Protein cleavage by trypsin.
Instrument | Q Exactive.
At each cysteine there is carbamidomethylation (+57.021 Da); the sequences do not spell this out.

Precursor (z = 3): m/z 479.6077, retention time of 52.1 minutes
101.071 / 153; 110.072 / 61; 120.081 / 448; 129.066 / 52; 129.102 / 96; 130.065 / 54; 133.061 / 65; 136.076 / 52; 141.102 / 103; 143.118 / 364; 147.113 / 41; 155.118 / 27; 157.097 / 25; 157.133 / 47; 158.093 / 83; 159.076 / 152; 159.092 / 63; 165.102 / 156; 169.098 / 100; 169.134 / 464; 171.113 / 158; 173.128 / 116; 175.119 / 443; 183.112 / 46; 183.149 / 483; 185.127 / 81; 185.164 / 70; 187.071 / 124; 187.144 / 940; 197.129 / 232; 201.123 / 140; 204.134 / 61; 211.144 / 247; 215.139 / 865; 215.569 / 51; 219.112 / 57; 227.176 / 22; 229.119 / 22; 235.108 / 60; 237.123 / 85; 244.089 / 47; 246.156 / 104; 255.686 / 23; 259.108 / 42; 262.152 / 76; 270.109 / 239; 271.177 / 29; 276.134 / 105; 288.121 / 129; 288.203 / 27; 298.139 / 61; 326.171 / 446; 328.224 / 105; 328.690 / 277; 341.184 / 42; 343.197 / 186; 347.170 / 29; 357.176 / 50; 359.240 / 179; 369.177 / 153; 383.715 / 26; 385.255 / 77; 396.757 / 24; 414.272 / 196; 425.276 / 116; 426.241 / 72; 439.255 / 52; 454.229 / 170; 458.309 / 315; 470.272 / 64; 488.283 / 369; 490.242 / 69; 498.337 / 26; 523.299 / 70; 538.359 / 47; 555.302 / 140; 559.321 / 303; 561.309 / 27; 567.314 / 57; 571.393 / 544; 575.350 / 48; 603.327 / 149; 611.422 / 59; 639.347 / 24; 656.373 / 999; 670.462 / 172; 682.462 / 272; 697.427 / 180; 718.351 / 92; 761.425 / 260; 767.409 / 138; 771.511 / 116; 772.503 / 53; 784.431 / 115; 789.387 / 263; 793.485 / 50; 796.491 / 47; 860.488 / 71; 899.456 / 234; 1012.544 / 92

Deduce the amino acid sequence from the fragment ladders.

Neutral precursor mass: 1435.801 Da, from m/z 479.6077 at charge 3+.

y series (read from the C-terminus; start 19.018, water plus a proton):
y1 175.119: +156.101 = R
y2 246.156: +71.037 = A
y3 359.240: +113.084 = L/I
y4 488.283: +129.043 = E
y5 559.321: +71.038 = A
y6 656.373: +97.052 = P
y7 784.431: +128.058 = Q
y8 899.456: +115.025 = D
y9 1012.544: +113.088 = L/I
Gap between the last y ion and the whole peptide (MH+): 424.26 = residues left unassigned

b series, N-terminal residue first, counted from a proton (1.007):
b2 215.139: +214.132 = maybe L/I + T; order not shown
b3 328.224: +113.085 = L/I
b4 425.276: +97.052 = P
b5 538.359: +113.083 = L/I

Together the steps give {214.132}LPLDQPAELAR, with each open stretch written as its mass. L = Leu or Ile.

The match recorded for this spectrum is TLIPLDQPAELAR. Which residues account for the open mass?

214.132: TL, 214.132 by calculation
The peptide's calculated mass is 1435.803 Da.

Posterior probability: 99%
Identified fragments: y6 (656.373) | a2 (187.144) | b2 (215.139) | int(PLD) (326.171) | y1 (175.119) | y4 (488.283) | y5 (559.321) | y6++ (328.690) | y8 (899.456) | b2-H2O (197.129) | y3 (359.240) | int(PLDQ) (454.229) | imm Q (101.071) | y11-NH3++ (603.327) | y10++ (555.302) | y7-NH3 (767.409) | b4 (425.276) | y7 (784.431) | b3 (328.224) | y2 (246.156) | y9 (1012.544) | y1-NH3 (158.093) | b8-H2O (860.488) | y4-H2O (470.272) | int(PAE) (298.139) | int(IPLD) (439.255) | int(LDQ) (357.176) | b5 (538.359) | y7-H2O++ (383.715) | y6-NH3 (639.347)
Apparently also in the isolation window: DATVIGLIR [z=2] - b2 (187.071) | b3 (288.121) | y2 (288.203) | y4 (458.309) | y5 (571.393) | y6 (670.462) | y7 (771.511)